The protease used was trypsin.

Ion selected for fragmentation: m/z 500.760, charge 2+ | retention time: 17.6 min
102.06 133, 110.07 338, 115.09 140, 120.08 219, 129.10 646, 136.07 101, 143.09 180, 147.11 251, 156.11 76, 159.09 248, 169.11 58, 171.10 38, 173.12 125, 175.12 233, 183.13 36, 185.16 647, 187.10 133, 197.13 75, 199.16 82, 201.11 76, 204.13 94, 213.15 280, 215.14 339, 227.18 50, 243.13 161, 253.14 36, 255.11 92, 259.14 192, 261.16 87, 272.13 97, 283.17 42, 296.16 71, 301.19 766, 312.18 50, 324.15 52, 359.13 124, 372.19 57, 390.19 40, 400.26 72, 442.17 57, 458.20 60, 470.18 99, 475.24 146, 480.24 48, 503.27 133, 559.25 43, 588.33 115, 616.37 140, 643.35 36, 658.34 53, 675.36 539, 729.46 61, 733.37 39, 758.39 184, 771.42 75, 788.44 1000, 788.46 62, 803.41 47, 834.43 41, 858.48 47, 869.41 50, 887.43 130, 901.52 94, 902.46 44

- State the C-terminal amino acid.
  K, that is, lysine.

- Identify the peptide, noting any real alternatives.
  IEDGWVPGK
Match probability: 99%
Not ruled out: -

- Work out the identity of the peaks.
  102.06,Imm-E
147.11,y1
159.09,Imm-W
204.13,y2
215.14,a2
243.13,b2
301.19,y3
359.13,DGW internal
400.26,y4
458.20,DGWV internal
643.35,y6
758.39,y7
869.41,y8-H2O
887.43,y8